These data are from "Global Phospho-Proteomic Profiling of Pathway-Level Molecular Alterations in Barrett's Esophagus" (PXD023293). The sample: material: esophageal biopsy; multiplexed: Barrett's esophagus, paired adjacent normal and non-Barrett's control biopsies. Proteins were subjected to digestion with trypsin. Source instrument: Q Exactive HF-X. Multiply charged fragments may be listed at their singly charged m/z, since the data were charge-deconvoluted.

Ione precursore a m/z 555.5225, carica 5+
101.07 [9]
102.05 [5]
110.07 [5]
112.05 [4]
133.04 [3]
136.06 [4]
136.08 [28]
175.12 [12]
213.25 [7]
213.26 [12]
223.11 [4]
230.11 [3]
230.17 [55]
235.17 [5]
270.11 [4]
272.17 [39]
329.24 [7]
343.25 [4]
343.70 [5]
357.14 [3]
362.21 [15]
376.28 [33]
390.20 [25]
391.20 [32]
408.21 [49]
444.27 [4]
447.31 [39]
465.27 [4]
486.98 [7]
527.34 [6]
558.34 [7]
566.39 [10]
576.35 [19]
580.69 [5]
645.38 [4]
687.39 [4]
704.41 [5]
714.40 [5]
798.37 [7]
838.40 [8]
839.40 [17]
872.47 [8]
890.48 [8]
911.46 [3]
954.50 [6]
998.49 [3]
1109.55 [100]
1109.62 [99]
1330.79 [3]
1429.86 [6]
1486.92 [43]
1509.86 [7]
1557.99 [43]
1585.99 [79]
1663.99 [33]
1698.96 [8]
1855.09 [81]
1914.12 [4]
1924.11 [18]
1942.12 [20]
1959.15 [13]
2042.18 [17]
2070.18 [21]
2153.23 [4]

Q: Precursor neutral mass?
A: First m/z − 1.00728, then × 5: 2772.576 Da.

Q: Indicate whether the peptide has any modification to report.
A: Yes: a TMT 6/10/11-plex tag on the N-terminus, a TMT 6/10/11-plex tag on K3, a TMT 6/10/11-plex tag on K7 and a TMT 6/10/11-plex tag on K17.

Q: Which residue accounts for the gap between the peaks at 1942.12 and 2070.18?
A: The difference is 128.06, which corresponds to glutamine (Q), residue mass 128.06.

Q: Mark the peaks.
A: {"Imm-Q": 101.07, "Imm-E": 102.05, "tag ion": 230.17, "int. PGD": 270.11, "b1": 343.25, "y4-H2O^2": 343.70, "int. PGDS": 357.14, "y1": 376.28, "y2": 447.31, "y3-H2O": 558.34, "y3": 576.35, "b10^3": 580.69, "y4-NH3": 687.39, "y4": 704.41, "b7": 1486.92, "a8": 1557.99, "b8": 1585.99, "b11": 1855.09, "a12": 1914.12, "b12-H2O": 1924.11, "b12": 1942.12, "a13": 2042.18, "b13": 2070.18}

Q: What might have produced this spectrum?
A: [+229.1629]-LDK[+229.1629]GQEK[+229.1629]VPGDSQQEAK[+229.1629]
ID confidence: 0.99

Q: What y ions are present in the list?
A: y1, y2, y3 and y4.

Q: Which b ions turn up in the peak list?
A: b1, b7, b8, b10, b11, b12 and b13.

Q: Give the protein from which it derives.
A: Breast carcinoma-amplified sequence 1 (BCAS1, O75363), residues 200 to 216.